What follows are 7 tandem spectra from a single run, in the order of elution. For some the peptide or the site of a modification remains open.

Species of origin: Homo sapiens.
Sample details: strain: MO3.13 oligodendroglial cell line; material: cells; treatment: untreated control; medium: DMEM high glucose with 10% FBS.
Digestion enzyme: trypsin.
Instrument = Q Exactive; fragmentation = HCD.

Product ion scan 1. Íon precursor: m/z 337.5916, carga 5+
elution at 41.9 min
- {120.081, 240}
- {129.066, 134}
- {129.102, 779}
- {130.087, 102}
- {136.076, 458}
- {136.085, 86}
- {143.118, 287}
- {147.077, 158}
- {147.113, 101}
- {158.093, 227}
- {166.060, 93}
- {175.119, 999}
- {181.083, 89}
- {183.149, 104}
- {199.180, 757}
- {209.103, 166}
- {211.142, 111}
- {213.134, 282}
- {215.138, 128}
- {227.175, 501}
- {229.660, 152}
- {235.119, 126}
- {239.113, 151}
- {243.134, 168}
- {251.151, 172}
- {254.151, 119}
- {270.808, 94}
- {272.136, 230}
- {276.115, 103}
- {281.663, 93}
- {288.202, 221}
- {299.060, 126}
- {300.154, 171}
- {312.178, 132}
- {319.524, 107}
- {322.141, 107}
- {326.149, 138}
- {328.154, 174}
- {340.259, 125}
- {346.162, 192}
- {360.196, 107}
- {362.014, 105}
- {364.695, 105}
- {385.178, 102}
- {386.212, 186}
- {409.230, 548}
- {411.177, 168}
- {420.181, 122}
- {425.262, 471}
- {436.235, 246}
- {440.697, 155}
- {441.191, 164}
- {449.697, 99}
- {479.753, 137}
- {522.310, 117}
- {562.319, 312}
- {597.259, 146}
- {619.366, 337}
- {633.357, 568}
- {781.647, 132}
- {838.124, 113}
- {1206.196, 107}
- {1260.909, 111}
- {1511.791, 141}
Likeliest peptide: LLLEGISSTHAHHLR
Match confidence: secure
Next best: none
PTMs: none | Elemental formula: C74H122N24O21
Identified fragments: 158.093 is y1-NH3+, 175.119 is y1+, 199.180 is a2+, 213.134 is y3++, 227.175 is b2+, 281.663 is y4++, 288.202 is y2+, 300.154 is internal-LEG, 340.259 is b3+, 346.162 is internal-HAH, 425.262 is y3+, 436.235 is y7++, 479.753 is y8++, 562.319 is y4+, 633.357 is y5+

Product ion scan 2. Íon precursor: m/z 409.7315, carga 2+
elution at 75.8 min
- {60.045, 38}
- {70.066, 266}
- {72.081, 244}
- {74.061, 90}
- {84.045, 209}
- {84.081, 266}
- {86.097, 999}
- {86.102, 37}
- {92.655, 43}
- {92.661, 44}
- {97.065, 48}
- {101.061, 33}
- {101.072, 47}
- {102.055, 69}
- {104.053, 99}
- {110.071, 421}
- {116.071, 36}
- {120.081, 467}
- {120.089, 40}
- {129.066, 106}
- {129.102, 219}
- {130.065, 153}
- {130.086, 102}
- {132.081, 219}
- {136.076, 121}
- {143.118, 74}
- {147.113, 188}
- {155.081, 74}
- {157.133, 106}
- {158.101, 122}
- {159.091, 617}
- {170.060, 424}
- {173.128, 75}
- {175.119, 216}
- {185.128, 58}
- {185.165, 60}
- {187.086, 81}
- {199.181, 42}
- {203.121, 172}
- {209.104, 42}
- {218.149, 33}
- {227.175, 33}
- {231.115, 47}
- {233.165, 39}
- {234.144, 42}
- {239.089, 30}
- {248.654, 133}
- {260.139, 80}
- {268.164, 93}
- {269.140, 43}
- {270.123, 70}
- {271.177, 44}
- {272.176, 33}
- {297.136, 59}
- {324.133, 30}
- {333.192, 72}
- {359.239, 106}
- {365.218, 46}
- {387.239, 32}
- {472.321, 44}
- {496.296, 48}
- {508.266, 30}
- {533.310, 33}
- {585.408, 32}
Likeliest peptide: KMEAAIR
Match confidence: favoured
Next best: none
Identified fragments: 84.045 is imm(E-H2O), 84.081 is imm(K-NH3), 86.097 is imm(L/I), 102.055 is imm(E), 104.053 is imm(M), 175.119 is y1+, 260.139 is b2+, 271.177 is y2-NH3+, 359.239 is y3+

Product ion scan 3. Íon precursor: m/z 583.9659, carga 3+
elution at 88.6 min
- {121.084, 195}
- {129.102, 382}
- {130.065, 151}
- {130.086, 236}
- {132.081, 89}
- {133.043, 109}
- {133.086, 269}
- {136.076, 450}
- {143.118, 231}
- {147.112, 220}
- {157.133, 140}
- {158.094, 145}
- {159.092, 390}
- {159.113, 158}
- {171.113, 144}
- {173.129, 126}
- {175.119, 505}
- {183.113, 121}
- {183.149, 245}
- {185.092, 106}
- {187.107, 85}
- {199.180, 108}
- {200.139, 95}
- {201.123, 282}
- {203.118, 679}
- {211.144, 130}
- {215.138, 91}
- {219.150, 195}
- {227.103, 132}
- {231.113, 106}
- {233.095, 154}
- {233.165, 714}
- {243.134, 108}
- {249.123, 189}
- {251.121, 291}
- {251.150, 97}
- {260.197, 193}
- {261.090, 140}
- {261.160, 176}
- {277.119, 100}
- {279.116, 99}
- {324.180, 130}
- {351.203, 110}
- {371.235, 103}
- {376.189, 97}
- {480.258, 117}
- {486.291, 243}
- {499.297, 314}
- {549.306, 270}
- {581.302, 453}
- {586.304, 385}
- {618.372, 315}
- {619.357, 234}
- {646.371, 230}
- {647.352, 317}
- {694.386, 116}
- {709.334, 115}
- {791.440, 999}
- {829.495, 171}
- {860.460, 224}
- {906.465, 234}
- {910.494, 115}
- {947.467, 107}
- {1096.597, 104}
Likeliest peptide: FMEFVSVSVTHPELK
Match confidence: probable
Next best: none
PTMs: none | Elemental formula: C81H124N18O23S
Identified fragments: 129.102 is y1-H2O+, 130.086 is y1-NH3+, 147.112 is y1+, 251.121 is a2+, 260.197 is y2+, 279.116 is b2+, 486.291 is y4+, 910.494 is y8+, 1096.597 is y10+

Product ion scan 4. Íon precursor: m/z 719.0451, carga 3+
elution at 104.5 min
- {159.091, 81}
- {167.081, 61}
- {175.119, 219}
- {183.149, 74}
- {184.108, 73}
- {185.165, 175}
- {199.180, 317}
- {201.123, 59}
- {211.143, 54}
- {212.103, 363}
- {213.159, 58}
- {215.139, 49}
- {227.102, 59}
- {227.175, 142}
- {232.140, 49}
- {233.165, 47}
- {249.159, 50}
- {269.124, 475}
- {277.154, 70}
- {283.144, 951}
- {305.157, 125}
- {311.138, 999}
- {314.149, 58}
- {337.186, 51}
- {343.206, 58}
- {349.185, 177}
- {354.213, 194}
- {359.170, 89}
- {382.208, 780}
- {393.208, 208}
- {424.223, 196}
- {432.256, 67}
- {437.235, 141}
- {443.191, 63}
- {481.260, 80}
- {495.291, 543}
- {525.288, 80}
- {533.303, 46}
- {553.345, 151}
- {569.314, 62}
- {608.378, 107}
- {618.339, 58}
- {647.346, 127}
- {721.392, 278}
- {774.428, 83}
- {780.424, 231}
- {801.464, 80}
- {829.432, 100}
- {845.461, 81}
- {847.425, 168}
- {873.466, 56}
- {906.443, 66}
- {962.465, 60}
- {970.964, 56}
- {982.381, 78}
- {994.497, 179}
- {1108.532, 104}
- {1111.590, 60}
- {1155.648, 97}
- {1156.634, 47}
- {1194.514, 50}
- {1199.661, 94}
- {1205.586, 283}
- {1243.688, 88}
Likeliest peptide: FIYVDVLPEEAVGHARPSR
Match confidence: uncertain
Next best: none
Identified fragments: 175.119 is y1+, 233.165 is a2+, 382.208 is y7-NH3++, 424.223 is b3+, 569.314 is y5-NH3+, 780.424 is y7+, 1205.586 is b10+

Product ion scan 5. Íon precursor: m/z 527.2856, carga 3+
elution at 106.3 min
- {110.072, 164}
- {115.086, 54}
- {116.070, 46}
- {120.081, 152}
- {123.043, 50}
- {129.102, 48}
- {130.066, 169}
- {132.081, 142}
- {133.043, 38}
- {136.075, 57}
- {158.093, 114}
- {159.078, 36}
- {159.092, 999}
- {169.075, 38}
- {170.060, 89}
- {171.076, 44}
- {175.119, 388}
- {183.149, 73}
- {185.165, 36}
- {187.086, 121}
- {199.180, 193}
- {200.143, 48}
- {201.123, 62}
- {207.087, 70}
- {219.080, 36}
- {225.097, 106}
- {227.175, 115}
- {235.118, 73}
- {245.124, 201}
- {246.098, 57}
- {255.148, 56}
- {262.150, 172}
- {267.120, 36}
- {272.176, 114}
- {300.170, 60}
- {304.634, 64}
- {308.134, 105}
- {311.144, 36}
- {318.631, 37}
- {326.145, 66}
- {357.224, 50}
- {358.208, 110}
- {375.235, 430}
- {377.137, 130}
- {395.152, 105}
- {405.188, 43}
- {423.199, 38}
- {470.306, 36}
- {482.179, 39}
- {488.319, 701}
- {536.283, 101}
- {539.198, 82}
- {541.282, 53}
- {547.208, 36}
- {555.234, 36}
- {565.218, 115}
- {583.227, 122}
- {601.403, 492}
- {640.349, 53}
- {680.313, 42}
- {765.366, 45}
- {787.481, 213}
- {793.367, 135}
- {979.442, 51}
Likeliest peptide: C[Carbamidomethyl]PHSTPLWLLLSR
Match confidence: secure
Next best: none
PTMs: carbamidomethylation on C1 | Elemental formula: C72H114N20O18S
Identified fragments: 110.072 is imm(H), 133.043 is a1+, 158.093 is y1-NH3+, 159.092 is imm(W), 175.119 is y1+, 199.180 is internal-LL-CO, 201.123 is internal-LS, 207.087 is internal-HS-H2O, 225.097 is internal-HS, 227.175 is internal-LL, 235.118 is internal-PH, 245.124 is y2-NH3+, 262.150 is y2+, 272.176 is internal-LW-CO, 300.170 is internal-LW, 308.134 is internal-HST-H2O, 326.145 is internal-HST, 357.224 is y3-H2O+, 358.208 is y3-NH3+, 375.235 is y3+, 377.137 is b3-H2O+, 395.152 is b3+, 423.199 is internal-PHST, 470.306 is y4-H2O+, 482.179 is b4+, 488.319 is y4+, 555.234 is a5+, 565.218 is b5-H2O+, 583.227 is b5+, 601.403 is y5+, 765.366 is a7+, 787.481 is y6+, 793.367 is b7+, 979.442 is b8+

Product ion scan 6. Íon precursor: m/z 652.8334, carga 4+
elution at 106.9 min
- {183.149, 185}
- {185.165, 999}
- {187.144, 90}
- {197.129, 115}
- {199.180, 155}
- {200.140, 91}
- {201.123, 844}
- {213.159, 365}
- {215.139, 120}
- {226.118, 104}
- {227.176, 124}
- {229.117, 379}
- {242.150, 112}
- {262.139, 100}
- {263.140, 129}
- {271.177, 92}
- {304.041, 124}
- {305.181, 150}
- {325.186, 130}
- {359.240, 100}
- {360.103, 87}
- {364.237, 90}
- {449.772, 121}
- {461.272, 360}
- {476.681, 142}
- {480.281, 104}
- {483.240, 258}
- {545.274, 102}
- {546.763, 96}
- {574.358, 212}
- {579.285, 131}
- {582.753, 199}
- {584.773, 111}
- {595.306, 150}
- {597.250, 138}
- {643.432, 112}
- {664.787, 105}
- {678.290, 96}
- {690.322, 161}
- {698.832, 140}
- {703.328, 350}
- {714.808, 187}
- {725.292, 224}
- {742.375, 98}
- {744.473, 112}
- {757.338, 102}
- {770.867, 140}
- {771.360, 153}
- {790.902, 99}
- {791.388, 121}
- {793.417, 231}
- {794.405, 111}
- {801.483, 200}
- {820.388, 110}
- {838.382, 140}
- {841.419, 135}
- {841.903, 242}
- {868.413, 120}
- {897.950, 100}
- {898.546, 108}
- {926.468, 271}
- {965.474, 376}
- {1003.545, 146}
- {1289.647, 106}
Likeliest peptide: LDEVAASQLTFPAVTLC[Carbamidomethyl]NLNEFR
Match confidence: uncertain
Next best: none
Identified fragments: 201.123 is a2+, 226.118 is y3++, 229.117 is b2+, 790.902 is y13++, 841.419 is y14++, 897.950 is y15++

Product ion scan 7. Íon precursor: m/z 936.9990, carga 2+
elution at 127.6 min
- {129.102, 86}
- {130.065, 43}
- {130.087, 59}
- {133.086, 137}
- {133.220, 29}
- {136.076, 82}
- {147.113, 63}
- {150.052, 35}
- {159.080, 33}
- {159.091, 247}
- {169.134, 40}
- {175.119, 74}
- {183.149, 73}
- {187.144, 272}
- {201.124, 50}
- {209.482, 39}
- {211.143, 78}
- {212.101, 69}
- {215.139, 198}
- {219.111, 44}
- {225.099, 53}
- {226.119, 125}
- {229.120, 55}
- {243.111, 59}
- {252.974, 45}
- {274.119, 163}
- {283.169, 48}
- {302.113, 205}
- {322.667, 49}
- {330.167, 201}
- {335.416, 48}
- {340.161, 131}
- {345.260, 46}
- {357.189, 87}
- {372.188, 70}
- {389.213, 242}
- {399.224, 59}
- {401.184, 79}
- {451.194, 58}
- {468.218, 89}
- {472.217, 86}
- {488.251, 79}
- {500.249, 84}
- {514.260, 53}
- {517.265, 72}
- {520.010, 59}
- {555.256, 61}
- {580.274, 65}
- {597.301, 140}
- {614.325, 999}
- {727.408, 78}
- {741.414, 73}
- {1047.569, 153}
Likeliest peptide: TIDWVAFAEIIPQNQK
Match confidence: probable
Next best: none
PTMs: none | Elemental formula: C87H133N21O25
Identified fragments: 129.102 is y1-H2O+, 130.087 is y1-NH3+, 147.113 is y1+, 159.091 is imm(W), 183.149 is internal-IP-CO, 187.144 is a2+, 201.124 is internal-ID-CO, 211.143 is internal-IP, 215.139 is b2+, 219.111 is internal-AF, 226.119 is internal-PQ, 229.120 is internal-ID, 243.111 is internal-QN, 274.119 is internal-DW-CO, 302.113 is internal-DW, 330.167 is b3+, 340.161 is internal-PQN, 357.189 is internal-WVA, 372.188 is y3-NH3+, 389.213 is y3+, 401.184 is internal-DWV, 468.218 is internal-PQNQ, 472.217 is internal-DWVA, 500.249 is y4-NH3+, 517.265 is y4+, 597.301 is b5-H2O+, 614.325 is y5+, 727.408 is y6+